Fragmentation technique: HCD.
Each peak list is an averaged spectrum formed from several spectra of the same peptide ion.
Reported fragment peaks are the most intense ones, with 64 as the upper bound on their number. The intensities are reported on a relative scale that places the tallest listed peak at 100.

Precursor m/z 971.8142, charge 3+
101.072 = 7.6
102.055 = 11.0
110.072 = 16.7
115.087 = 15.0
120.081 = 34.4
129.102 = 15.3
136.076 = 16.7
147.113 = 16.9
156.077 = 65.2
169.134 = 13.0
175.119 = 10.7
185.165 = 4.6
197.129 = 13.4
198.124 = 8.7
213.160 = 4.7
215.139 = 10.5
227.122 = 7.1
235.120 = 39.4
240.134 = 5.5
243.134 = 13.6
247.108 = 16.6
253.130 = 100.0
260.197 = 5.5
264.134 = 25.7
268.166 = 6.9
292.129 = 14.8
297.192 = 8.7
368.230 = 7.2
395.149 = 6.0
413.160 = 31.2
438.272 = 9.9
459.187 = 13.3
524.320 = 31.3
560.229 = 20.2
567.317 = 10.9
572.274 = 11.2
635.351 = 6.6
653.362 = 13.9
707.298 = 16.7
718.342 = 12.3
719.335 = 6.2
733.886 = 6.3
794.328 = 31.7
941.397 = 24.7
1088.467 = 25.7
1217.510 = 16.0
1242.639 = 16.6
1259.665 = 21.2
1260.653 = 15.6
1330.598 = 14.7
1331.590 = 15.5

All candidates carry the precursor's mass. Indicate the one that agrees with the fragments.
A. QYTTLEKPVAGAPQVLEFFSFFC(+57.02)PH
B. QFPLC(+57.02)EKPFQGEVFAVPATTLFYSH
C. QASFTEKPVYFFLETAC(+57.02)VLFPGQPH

(A)

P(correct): 99%
Fragment annotation: y_1+ (156.077), y_2+ (253.130), y_3+ (413.160), y_4+ (560.229), y_5+ (707.298), y_6+ (794.328), y_7+ (941.397), y_8+ (1088.467), y_9+ (1217.510), y_10+ (1330.598), b_2+ (292.129), b_12+ (1259.665), y_2-H2O+ (235.120), y_3-H2O+ (395.149), b_6-H2O+ (718.342), b_12-NH3+ (1242.639), b_14-H2O++ (733.886), a_1+ (101.072), a_2+ (264.134), int(PV-CO) (169.134), int(VL-CO) (185.165), int(PV) (197.129), int(VL) (213.160), int(TL) (215.139), int(LE) (243.134), int(PVA) (268.166), int(PQVL) (438.272), int(PQVLE) (567.317), imm. E (102.055), imm. H (110.072), imm. F (120.081), imm. Y (136.076), b_6-H2O+ iso1 (719.335), b_12+ iso1 (1260.653), y_10+ iso1 (1331.590)